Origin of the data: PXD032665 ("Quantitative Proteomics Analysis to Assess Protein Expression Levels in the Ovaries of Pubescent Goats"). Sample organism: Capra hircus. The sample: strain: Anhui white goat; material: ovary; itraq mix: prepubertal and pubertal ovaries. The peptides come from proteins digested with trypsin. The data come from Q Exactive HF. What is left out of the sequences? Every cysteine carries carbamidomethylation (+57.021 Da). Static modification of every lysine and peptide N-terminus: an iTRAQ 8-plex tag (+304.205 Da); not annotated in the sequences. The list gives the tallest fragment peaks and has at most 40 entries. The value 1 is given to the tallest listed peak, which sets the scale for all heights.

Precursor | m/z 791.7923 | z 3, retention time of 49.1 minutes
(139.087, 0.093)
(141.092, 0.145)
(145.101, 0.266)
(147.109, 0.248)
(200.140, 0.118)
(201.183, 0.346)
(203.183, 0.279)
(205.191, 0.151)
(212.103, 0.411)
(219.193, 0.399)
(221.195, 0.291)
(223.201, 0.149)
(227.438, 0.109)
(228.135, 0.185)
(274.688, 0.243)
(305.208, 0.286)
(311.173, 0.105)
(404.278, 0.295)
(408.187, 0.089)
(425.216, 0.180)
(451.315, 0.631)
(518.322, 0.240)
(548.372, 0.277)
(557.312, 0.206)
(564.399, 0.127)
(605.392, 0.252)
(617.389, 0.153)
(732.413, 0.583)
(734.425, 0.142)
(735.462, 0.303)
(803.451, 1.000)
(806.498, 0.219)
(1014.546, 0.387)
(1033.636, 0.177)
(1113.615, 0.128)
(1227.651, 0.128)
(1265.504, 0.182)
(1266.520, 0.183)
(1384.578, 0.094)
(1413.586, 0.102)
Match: VNVDAPNVNIGGLAGNLK (prob. 99%)
Elemental formula: C90[13C]14H177N29[15N]2O31
Intensity explained: 52%
Peak identities:
200.140,int NI-CO
212.103,int PN
228.135,int NI
305.208,whole tag
404.278,b1
451.315,y1
518.322,b2
564.399,y2
617.389,b3
732.413,b4
735.462,y4
803.451,b5
806.498,y5
1014.546,b7
1113.615,b8
1227.651,b9